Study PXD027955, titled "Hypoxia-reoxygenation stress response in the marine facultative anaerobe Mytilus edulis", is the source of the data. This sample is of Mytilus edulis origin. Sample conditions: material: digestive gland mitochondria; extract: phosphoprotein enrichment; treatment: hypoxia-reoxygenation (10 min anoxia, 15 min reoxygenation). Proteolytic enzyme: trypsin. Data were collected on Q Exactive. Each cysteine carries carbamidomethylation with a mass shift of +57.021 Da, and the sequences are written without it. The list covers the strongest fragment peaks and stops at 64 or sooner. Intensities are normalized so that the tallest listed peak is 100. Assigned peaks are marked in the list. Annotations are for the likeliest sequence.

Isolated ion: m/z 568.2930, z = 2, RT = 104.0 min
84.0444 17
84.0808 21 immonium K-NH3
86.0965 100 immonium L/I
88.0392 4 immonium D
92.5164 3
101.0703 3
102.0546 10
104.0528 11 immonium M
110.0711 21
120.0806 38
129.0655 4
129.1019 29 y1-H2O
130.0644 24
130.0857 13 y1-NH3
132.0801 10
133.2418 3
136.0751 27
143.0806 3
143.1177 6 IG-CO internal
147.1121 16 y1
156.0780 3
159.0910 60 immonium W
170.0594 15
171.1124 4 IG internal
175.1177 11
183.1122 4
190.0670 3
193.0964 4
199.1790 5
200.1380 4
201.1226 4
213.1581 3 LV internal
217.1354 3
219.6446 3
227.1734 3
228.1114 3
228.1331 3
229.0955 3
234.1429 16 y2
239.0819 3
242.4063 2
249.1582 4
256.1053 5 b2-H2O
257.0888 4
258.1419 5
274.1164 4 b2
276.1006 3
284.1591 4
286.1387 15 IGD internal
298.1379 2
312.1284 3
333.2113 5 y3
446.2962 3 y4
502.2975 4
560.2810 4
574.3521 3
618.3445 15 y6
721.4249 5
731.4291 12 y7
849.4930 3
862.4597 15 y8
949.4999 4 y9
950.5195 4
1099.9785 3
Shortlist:
1. WSMIGDLVSK - 99%
Modifications: none
Molecular formula: C51H82N12O15S
Matched intensity: 56%
Backbone bonds with an ion: 8 of 9
Protein match: Adk (MEDL_29459, A0A8S3S612)
Organism: Mytilus edulis
Neutral mass: 1134.571 Da